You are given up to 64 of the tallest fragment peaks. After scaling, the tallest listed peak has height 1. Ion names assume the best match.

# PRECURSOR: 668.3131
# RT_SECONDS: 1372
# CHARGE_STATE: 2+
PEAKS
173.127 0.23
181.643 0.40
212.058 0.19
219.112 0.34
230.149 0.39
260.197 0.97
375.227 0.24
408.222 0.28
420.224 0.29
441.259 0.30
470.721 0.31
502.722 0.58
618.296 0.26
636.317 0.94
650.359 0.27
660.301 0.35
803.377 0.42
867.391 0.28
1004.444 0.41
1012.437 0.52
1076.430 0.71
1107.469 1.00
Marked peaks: 260.197 y2, 375.227 y3, 867.391 y7, 1004.444 y8, 502.722 y8(2+), 219.112 b2, 1076.430 b9, 803.377 y7-CH4SO, 470.721 y8-CH4SO(2+), 1012.437 b9-CH4SO, 636.317 precursor-CH4SO(2+)
Match: FAIHDM(+15.99)TEDLK
Match probability: 0.99
Elemental formula: C58H90N14O20S
Share of listed intensity explained: 59%
Bonds covered: 5 of 10
Neutral mass: 1334.612 Da
Termini: one end was not made by the enzyme
Residues whose order the peaks leave open: F1-A2, D5-E8, L10-K11

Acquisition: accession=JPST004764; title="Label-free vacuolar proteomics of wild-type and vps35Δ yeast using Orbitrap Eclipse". This one is from Saccharomyces cerevisiae. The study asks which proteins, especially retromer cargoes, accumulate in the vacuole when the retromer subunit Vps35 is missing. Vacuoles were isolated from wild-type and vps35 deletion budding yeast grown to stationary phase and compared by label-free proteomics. Recorded for this sample: strain: BY4741; material: isolated vacuoles; genotype: wild type; time: stationary phase. Protease: trypsin. Peptides were fragmented with HCD and the spectra were recorded on Orbitrap Eclipse.